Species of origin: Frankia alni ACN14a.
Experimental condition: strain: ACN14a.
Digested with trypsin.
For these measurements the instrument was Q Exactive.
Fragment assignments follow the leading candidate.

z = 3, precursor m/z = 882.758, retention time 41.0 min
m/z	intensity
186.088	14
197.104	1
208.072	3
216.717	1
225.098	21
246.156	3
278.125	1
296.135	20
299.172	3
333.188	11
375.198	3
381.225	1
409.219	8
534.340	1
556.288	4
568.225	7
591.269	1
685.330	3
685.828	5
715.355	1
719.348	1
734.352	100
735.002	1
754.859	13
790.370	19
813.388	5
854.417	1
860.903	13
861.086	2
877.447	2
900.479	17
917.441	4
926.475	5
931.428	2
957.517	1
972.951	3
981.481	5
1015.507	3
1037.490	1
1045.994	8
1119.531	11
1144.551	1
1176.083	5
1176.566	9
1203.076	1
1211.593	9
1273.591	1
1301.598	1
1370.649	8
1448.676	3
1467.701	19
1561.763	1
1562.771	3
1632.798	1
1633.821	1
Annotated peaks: 197.104 a2 | 225.098 b2 | 278.125 b3-H2O | 296.135 b3 | 333.188 y3 | 381.225 a4 | 409.219 b4 | 556.288 b5 | 685.330 b6 | 754.859 y15++ | 790.370 y8 | 813.388 b7 | 860.903 y17++ | 917.441 y18++ | 926.475 b8 | 972.951 y19-NH3++ | 981.481 y19++ | 1037.490 y20-NH3++ | 1045.994 y20++ | 1119.531 y21++ | 1176.083 y22++ | 1203.076 y23-NH3++ | 1211.593 y23++
Proposed sequence: SHALFEQLPDGGYAVRDPGSTN(deam)GTR
Match confidence: fairly high
PTMs: deamidation on N22; Molecular formula: C113H172N34O40; Monoisotopic mass: 2645.2470 Da; Intensity explained: 44%; Bonds covered: 10 of 24; Source protein: FHA domain-containing protein (FRAAL6520, Q0RBP1); Protein positions: 455-479; Neutral mass: 2645.252 Da